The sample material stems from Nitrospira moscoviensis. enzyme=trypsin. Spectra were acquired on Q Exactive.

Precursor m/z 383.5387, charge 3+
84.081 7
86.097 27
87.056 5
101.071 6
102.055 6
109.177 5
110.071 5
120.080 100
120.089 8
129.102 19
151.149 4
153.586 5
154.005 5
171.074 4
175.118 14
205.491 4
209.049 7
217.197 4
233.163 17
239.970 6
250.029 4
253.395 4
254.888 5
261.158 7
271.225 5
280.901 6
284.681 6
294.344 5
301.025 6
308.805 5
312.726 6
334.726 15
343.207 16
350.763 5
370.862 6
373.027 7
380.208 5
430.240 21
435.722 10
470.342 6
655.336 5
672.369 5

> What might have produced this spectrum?
FLESNKSPAR (confidence 0.99)

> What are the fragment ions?
84.081 [imm. K-NH3] | 86.097 [imm. L/I] | 87.056 [imm. N] | 102.055 [imm. E] | 120.080 [imm. F] | 175.118 [y1] | 233.163 [a2] | 261.158 [b2] | 343.207 [y3] | 380.208 [y7(2+)] | 430.240 [y4] | 435.722 [y8-H2O(2+)] | 672.369 [y6]

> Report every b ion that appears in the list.
b2.

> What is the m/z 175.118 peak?
m/z 175.118 is identified as y1, representing the last residue (R), charge 1+.

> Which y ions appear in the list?
y1, y3, y4, y6 and y7.